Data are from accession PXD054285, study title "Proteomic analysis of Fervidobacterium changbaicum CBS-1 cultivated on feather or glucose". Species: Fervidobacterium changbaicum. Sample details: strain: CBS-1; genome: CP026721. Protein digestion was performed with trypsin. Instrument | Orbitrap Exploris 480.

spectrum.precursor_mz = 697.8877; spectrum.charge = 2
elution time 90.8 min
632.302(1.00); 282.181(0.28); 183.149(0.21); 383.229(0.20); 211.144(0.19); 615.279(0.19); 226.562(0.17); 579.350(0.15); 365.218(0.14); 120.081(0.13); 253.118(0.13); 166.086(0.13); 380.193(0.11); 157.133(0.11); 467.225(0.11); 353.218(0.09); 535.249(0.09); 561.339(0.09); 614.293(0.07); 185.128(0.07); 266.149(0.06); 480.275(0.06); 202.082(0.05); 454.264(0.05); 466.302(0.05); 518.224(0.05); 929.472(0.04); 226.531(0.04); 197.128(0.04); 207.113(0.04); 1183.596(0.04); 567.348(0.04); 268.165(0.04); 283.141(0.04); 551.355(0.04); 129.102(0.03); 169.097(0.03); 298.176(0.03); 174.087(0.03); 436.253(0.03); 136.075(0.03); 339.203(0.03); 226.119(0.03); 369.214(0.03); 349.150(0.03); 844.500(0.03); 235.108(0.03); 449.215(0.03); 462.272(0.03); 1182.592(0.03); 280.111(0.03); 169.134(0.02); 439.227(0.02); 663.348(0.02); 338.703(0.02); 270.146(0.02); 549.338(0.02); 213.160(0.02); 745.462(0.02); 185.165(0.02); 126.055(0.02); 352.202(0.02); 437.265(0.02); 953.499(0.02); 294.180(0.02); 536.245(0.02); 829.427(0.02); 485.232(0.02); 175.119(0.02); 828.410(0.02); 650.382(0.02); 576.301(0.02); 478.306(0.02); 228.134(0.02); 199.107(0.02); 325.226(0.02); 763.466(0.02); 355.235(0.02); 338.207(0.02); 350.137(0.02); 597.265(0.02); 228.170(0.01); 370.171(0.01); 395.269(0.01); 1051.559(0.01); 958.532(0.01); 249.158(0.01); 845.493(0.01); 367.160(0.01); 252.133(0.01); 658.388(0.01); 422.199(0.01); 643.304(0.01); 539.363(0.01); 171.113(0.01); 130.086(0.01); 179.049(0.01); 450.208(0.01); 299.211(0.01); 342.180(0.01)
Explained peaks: [(166.086, "y1 +F"), (253.118, "y2 +S"), (367.160, "y3 +N"), (535.249, "y5 +PA"), (632.302, "y6 +P"), (929.472, "y9 +TPV"), (185.128, "b2 +AI"), (282.181, "b3 +P"), (395.269, "b4 +L"), (466.302, "b5 +A"), (567.348, "b6 +T"), (763.466, "b8 +PV"), (235.108, "y2-H2O"), (349.150, "y3-H2O"), (350.137, "y3-NH3"), (518.224, "y5-NH3"), (614.293, "y6-H2O"), (615.279, "y6-NH3"), (549.338, "b6-H2O"), (745.462, "b8-H2O"), (157.133, "a2"), (169.097, "int. PA"), (169.134, "int. PV-CO"), (171.113, "int. TP-CO"), (174.087, "int. NS-CO"), (183.149, "int. IP-CO"), (197.128, "int. PV"), (199.107, "int. TP"), (202.082, "int. NS"), (211.144, "int. IP"), (252.133, "int. ATP-H2O"), (266.149, "int. PPA"), (270.146, "int. ATP"), (283.141, "int. PAN"), (294.180, "int. PVP"), (298.176, "int. TPV"), (365.218, "int. VPPA"), (369.214, "int. ATPV"), (370.171, "int. PANS"), (380.193, "int. PPAN"), (383.229, "int. PLAT"), (462.272, "int. PVPPA"), (467.225, "int. PPANS"), (579.350, "int. PLATPV"), (120.081, "immonium F")]
What it could be:
1. AIPLATPVPPANSF | 99%
Molecular formula: C66H103N15O18
Intensity explained: 73%
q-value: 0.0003
From protein: ABC transporter substrate-binding protein (CBS1_04840, A0ABX5QRL8)
Observed mass: 1393.761 Da
Peptide ends: one end was not made by the enzyme
Order taken from the database: A1-I2, P7-V8, P10-A11